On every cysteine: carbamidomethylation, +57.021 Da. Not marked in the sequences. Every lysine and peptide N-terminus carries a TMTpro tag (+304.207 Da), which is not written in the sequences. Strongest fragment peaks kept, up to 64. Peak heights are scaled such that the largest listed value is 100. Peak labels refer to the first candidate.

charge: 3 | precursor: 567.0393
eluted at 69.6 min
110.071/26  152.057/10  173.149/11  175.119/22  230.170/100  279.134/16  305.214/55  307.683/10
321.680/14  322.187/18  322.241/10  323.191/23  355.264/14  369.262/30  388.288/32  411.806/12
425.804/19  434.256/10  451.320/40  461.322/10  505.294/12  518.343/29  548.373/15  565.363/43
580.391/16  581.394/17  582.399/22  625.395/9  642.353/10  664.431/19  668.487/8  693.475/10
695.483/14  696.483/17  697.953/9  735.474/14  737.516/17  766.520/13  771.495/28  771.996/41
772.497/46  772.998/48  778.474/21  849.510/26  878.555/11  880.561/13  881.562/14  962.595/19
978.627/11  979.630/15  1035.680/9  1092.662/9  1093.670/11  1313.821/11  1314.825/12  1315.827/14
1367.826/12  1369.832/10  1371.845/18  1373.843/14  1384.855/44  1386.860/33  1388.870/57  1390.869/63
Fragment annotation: 451.320 = y1 +K | 565.363 = y2 +N | 664.431 = y3 +V | 778.474 = y4 +N | 849.510 = y5 +A | 962.595 = y6 +I | 737.516 = b1 +K | 369.262 = b1 2+ | 425.804 = b2 2+ +I | 461.322 = b3 2+ +A | 1035.680 = b4 +N | 518.343 = b4 2+ | 305.214 = whole tag
Candidate sequences: {"KIANVNK": "99%"}
Formula: C58[13C]21H138N14[15N]6O19
Calculated mass: 1698.0974 Da
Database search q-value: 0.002
Observed mass: 1698.096 Da
Order taken from the database: none

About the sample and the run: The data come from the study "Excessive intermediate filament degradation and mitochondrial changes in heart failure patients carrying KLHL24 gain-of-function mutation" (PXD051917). Sample source (organism): Homo sapiens. Digest: trypsin. Fragmentation by HCD; spectra measured on Orbitrap Exploris 480.